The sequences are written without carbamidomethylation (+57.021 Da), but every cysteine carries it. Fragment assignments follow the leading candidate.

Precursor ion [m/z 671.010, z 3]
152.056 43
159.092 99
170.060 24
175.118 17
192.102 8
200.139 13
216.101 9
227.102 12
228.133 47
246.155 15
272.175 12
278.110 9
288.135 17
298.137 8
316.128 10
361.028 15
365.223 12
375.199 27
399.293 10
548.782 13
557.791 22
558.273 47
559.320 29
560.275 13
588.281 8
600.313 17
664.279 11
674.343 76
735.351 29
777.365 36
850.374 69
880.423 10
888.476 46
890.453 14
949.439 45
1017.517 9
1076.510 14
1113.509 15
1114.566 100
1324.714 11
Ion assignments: 175.118 -> y1 +R, 375.199 -> y3 +AE, 559.320 -> y5 +AI, 674.343 -> y6 +D, 888.476 -> y8 +TL, 1017.517 -> y9 +E, 1114.566 -> y10 +P, 557.791 -> y10++, 1324.714 -> y12 +PI, 316.128 -> b2 +WE, 548.782 -> y10-H2O++, 880.423 -> b7-NH3, 288.135 -> a2, 227.102 -> internal PE, 159.092 -> W immonium
Top candidate: WEENKPIPETLDAIAER
Conf.: 99%
Other candidates: n/a
Molecular formula: C89H139N23O30; Matched intensity: 48%; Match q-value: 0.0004; From protein: Tat-binding homolog 7 (lex-1, P54816); Location: 580-596; Protein's organism: Caenorhabditis elegans; Precursor neutral mass: 2010.008 Da; Order not shown by the fragments: W1-E2, E3-K5, P6-I7, T10-L11, A13-I14, A15-E16

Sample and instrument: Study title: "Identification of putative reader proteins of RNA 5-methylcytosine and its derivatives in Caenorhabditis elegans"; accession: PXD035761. Sample source (organism): Caenorhabditis elegans. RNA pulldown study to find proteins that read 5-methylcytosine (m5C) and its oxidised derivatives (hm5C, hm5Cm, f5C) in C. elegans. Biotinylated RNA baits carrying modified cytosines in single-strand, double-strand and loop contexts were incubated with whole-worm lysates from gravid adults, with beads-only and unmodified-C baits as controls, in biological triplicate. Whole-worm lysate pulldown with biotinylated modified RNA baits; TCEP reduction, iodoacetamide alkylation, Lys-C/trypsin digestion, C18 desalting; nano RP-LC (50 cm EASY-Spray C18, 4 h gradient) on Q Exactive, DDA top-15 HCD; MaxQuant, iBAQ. Recorded for this sample: material: whole worm lysate, RNA bait pulldown; time: gravid adult; medium: NGM plates with E. coli HB101. Cleaved with trypsin. Tandem mass spectra were obtained on Q Exactive. Fragment m/z values are singly charged equivalents where a charge could be assigned, and as recorded otherwise.